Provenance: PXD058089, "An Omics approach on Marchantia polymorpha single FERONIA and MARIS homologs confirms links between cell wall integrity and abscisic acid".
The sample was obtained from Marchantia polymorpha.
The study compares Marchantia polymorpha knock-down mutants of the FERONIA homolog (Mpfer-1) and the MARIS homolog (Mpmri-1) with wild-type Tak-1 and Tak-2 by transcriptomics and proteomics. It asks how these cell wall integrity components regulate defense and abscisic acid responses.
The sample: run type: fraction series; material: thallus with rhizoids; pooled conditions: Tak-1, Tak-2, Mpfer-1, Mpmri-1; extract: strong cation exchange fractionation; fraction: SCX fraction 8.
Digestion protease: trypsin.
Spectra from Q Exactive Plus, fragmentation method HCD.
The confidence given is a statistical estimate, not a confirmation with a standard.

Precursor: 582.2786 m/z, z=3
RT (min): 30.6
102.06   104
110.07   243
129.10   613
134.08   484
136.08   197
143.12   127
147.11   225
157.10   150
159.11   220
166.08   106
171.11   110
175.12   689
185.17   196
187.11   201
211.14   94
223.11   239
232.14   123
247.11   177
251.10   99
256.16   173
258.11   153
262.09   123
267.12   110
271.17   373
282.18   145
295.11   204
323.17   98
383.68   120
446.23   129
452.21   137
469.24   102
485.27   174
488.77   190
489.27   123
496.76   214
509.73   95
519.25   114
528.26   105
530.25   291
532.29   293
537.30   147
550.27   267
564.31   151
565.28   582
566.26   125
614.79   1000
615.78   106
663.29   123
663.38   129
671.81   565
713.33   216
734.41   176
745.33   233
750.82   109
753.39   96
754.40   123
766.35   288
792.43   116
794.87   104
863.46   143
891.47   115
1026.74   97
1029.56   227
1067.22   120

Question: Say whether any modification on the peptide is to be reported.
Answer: Yes. To be listed: oxidation on M4.

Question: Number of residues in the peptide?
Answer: It contains 17 residues.

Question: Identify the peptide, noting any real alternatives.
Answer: GVVM[Oxidation]NPIDHPHGGGEGR
How sure: 0.99
Lower-ranked matches: none close

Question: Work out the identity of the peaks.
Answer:
- 102.06: imm(E)
- 110.07: imm(H)
- 129.10: a2
- 157.10: b2
- 175.12: y1
- 232.14: y2
- 256.16: b3
- 383.68: y8++
- 452.21: y9++
- 509.73: y10++
- 530.25: b10-NH3++
- 566.26: y11++
- 614.79: y12++
- 663.38: b7-CH4SO
- 671.81: y13++
- 745.33: y14++
- 766.35: y8
- 794.87: y15++

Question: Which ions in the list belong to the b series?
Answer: b2 and b3.